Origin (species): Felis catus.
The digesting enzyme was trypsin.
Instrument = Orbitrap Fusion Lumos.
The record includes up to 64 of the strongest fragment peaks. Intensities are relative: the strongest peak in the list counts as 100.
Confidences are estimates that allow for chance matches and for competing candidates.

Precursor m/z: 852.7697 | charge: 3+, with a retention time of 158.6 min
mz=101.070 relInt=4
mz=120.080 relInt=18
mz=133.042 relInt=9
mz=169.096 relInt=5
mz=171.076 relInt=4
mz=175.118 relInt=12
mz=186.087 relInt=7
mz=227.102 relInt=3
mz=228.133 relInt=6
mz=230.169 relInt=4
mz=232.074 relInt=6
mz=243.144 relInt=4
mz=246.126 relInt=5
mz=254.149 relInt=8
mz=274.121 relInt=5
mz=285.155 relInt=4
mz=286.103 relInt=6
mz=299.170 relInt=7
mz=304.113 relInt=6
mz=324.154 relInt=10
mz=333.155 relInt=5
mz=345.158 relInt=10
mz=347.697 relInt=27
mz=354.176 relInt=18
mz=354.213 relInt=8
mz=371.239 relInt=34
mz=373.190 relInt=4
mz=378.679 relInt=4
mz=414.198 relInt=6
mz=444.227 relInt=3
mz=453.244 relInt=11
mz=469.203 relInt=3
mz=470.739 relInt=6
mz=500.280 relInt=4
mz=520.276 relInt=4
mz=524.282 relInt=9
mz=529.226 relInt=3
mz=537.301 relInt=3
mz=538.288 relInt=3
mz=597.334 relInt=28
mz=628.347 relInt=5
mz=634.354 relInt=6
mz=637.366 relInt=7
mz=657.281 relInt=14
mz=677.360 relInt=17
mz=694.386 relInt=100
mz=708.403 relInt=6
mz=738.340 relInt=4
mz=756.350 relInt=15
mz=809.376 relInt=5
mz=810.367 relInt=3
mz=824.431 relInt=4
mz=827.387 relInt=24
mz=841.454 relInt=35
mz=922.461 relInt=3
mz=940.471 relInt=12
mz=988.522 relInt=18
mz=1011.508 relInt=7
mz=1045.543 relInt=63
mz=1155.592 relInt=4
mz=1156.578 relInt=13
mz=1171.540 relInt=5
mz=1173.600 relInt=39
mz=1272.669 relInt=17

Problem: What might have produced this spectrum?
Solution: TSDPAGQVAIAC(+57.02)LVQGFFPPEPVR, probability 99%

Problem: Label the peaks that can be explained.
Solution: 101.070 imm. Q, 120.080 imm. F, 133.042 imm. C(cam), 169.096 int PA, 171.076 b2-18, 175.118 y1, 186.087 int GQ, 227.102 int PE, 228.133 int QV, 232.074 int AC(+57.02), 246.126 int C(+57.02)L-28, 274.121 int C(+57.02)L, 285.155 int GQV, 286.103 b3-18, 299.170 y5^2, 304.113 b3, 324.154 int PPE, 333.155 int QGF, 345.158 int IAC(+57.02), 347.697 y6^2, 354.176 int PAGQ, 354.213 y3-17, 371.239 y3, 373.190 int C(+57.02)LV, 444.227 int AC(+57.02)LV, 453.244 int PAGQV, 500.280 y4, 520.276 int PPEPV, 524.282 int PAGQVA, 529.226 b6, 597.334 y5, 657.281 b7, 677.360 y6-17, 694.386 y6, 738.340 b8-18, 756.350 b8, 809.376 b9-18, 810.367 b9-17, 824.431 y7-17, 827.387 b9, 841.454 y7, 922.461 b10-18, 940.471 b10, 988.522 y8, 1011.508 b11, 1045.543 y9, 1155.592 y10-18, 1156.578 y10-17, 1171.540 b12, 1173.600 y10, 1272.669 y11

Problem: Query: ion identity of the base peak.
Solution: That peak, m/z 694.386, is y6: the last 6 residues (PPEPVR), charge 1+.